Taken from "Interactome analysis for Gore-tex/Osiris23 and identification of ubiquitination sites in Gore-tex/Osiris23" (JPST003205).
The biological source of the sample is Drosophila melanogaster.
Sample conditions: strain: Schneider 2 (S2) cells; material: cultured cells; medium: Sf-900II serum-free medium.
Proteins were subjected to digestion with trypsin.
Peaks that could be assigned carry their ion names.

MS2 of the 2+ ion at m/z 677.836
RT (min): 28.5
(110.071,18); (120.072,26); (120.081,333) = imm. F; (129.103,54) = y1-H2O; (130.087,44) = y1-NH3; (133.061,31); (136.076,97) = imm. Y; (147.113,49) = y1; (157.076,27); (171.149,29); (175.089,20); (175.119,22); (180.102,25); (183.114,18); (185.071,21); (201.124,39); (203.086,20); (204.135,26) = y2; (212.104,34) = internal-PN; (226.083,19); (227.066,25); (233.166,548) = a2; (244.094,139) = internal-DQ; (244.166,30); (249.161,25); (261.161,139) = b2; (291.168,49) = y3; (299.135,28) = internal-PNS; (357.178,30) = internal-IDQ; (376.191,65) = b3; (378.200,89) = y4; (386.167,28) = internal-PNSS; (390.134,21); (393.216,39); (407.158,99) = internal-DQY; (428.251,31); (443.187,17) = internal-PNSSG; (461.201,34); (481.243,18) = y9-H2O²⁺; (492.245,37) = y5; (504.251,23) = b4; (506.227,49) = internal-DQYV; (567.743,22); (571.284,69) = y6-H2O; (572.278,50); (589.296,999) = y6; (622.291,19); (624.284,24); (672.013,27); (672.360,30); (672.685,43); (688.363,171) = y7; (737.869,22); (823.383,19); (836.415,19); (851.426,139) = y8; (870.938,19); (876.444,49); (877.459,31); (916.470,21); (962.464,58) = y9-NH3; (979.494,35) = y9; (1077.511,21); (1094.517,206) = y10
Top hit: FIDQYVPNSSGK
Certainty: high, 99%
Matched intensity: 80% | Bonds covered: 10 of 11 | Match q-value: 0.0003 | Protein: AT01533p (Tmem214, Q9VKM7) | Protein positions: 600-611 | Precursor neutral mass: 1353.657 Da | Order taken from the database: F1-I2